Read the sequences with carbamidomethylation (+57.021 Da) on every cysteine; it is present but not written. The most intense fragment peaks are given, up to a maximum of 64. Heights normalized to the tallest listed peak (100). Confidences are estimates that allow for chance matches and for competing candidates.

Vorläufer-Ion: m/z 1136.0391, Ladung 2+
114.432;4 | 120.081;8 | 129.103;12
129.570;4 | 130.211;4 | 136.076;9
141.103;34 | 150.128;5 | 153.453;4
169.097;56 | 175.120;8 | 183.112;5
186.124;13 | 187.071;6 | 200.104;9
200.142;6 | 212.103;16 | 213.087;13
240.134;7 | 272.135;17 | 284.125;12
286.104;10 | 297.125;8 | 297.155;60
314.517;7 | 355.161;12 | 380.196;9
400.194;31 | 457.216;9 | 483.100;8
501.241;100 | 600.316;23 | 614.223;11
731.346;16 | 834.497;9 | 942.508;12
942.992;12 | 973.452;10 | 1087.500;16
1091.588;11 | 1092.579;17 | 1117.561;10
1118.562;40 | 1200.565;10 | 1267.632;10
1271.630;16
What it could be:
#1 ADPAQTSDTLALNNQMVTQN(-nh3)R - 70%
Neutral mass: 2270.064 Da
Explained peaks: 175.120: y1, 187.071: b2, 272.135: y2, 284.125: b3, 297.155: internal PAQ, 355.161: b4, 400.194: y3, 501.241: y4, 600.316: y5, 731.346: y6, 973.452: y8, 1087.500: y9, 1200.565: y10, 1271.630: y11

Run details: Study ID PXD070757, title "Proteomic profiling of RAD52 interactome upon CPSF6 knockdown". The biological source of the sample is Homo sapiens. The sample: strain: HEK293T; material: cells; genotype: control shRNA; treatment: RAD52-FLAG bait; extract: anti-FLAG immunoprecipitation. The peptides result from digestion with trypsin. Instrument: Q Exactive; fragmentation: HCD.